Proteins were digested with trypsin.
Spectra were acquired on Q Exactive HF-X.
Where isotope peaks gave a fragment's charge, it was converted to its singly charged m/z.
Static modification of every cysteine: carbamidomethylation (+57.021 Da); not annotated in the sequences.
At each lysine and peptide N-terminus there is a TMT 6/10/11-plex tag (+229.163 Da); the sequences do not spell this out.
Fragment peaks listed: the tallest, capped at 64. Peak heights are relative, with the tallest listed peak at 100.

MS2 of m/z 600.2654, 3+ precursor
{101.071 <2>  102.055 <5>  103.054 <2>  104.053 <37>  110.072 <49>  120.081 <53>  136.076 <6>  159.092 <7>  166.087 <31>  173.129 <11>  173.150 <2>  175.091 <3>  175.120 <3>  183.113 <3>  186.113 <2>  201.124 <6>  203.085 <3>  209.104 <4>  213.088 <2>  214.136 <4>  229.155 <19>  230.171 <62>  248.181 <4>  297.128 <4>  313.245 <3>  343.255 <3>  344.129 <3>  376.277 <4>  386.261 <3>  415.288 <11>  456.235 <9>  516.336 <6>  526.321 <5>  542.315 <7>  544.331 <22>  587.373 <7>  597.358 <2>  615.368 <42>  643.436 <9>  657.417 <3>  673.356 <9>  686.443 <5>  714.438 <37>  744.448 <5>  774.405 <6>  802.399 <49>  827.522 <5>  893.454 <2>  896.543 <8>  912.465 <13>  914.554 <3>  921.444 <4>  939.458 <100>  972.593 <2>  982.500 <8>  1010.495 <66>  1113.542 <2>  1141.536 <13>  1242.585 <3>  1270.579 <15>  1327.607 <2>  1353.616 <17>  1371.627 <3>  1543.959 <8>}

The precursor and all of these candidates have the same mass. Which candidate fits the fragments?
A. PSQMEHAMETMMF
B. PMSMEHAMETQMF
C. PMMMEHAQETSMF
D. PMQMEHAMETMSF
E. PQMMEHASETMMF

The answer is PSQMEHAMETMMF, option A.

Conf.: almost certain, 99%
Peak labels: 101.071 imm. Q | 102.055 imm. E | 104.053 imm. M | 110.072 imm. H | 120.081 imm. F | 166.087 y1 | 175.091 internal AM-CO | 203.085 internal AM | 209.104 internal HA | 230.171 intact tag | 297.128 y2 | 386.261 a2 | 542.315 b3 | 673.356 b4 | 774.405 a5 | 802.399 b5 | 921.444 b6-H2O | 939.458 b6 | 982.500 a7 | 1010.495 b7 | 1113.542 a8 | 1141.536 b8 | 1242.585 a9 | 1270.579 b9 | 1353.616 b10-H2O | 1371.627 b10